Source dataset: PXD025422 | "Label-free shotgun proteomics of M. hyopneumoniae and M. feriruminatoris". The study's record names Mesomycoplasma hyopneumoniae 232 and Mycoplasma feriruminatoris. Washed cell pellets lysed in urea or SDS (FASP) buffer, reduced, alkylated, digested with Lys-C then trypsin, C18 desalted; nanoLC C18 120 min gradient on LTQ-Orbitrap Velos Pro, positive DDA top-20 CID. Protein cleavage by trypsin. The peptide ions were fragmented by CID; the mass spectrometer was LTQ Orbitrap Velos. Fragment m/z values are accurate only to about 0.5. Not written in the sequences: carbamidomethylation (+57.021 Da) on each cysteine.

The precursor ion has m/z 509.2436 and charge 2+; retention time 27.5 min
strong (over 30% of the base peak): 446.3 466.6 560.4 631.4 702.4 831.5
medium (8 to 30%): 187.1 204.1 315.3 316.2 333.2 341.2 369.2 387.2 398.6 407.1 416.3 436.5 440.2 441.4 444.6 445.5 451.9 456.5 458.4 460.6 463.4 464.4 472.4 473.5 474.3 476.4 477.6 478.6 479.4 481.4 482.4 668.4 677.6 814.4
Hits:
1. ADEAANLEGK (confidence 0.99)
Modifications: none; Monoisotopic mass: 1016.4775 Da; Precursor mass error: -4.7 ppm; Explained intensity: 52%; From protein: DUF1410 domain-containing protein (mhp447, Q600K8); Specificity: one end was not made by the enzyme; Residues the ladder does not order: A1-D2, G9-K10
Peak identities: 187.1 -> b2; 204.1 -> y2; 316.2 -> b3; 333.2 -> y3; 369.2 -> b4-18; 387.2 -> b4; 416.3 -> y8^2; 440.2 -> b5-18; 446.3 -> y4; 560.4 -> y5; 631.4 -> y6; 668.4 -> b7-17; 702.4 -> y7; 814.4 -> b8; 831.5 -> y8